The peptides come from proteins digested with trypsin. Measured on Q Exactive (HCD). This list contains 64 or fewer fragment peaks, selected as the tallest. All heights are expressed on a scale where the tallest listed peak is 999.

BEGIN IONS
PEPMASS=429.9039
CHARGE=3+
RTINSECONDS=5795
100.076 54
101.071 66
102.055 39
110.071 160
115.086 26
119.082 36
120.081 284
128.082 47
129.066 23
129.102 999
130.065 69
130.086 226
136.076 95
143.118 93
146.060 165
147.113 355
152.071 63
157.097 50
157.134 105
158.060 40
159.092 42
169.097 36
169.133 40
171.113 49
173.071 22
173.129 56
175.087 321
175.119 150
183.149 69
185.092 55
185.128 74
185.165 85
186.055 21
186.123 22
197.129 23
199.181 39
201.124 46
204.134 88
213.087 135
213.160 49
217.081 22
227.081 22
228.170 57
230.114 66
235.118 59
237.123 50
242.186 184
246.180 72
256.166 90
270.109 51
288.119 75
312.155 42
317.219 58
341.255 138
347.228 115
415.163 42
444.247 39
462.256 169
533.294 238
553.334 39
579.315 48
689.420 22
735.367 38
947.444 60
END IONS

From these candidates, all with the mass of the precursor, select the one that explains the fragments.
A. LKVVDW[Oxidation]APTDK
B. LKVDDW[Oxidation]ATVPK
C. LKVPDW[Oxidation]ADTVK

C. Series b and y, matched ions: 4 for A, 4 for B and 10 for C.

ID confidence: 0.90
Peak annotations: y(1)-H2O at 129.10, y(1) at 147.11, y(5) at 533.29, y(1)-NH3 at 130.09, b(2) at 242.19, y(4) at 462.26, b(3) at 341.26, y(3) at 347.23, ADT internal at 288.12, y(2) at 246.18, y(8) at 947.44, y(2)-H2O at 228.17, ADT-H2O internal at 270.11, VPD internal at 312.16, Imm-W at 159.09, PDW[Oxidation] internal at 415.16, b(5) at 553.33, y(4)-H2O at 444.25, y(6) at 735.37